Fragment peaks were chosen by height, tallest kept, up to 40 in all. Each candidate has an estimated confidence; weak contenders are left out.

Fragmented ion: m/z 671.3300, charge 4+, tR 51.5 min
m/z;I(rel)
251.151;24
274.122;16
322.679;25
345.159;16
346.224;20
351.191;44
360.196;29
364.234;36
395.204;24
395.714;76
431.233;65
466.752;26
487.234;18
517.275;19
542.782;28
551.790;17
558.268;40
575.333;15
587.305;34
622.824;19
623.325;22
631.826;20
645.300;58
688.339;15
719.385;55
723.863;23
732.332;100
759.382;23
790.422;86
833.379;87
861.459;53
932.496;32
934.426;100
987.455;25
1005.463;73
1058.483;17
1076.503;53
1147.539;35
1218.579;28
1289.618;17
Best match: HLLPNSGAAATSAAMAAAAATTSSYYGR - almost certain
Molecular formula: C114H180N34O39S | Calculated mass: 2681.2868 Da | Error: +1.5 ppm | Bond coverage: 20 of 27 | Taxon: Homo sapiens | Order not shown by the fragments: H1-L2, P4-N5, S6-G7, S12-A14, Y26-R28
Peak annotations: b2 251.15, internal AAM 274.12, b6-H2O++ 322.68, internal AAMA 345.16, b3-H2O 346.22, b7-H2O++ 351.19, b7++ 360.20, b3 364.23, y3 395.20, b8++ 395.71, b9++ 431.23, b10++ 466.75, b11++ 517.28, b12-H2O++ 551.79, y4 558.27, b5 575.33, b13-H2O++ 587.31, b14-H2O++ 622.82, b14-H2O++ isotope 623.33, b14++ 631.83, y5 645.30, b15-H2O++ 688.34, b7 719.39, b16-H2O++ 723.86, y6 732.33, b17-H2O++ 759.38, b8 790.42, y7 833.38, b9 861.46, b10 932.50, y8 934.43, y9-H2O 987.46, y9 1005.46, y10-H2O 1058.48, y10 1076.50, y11 1147.54, y12 1218.58, y13 1289.62

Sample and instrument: The sample originates from Homo sapiens. Proteins were subjected to digestion with trypsin. The peptide ions were fragmented by HCD.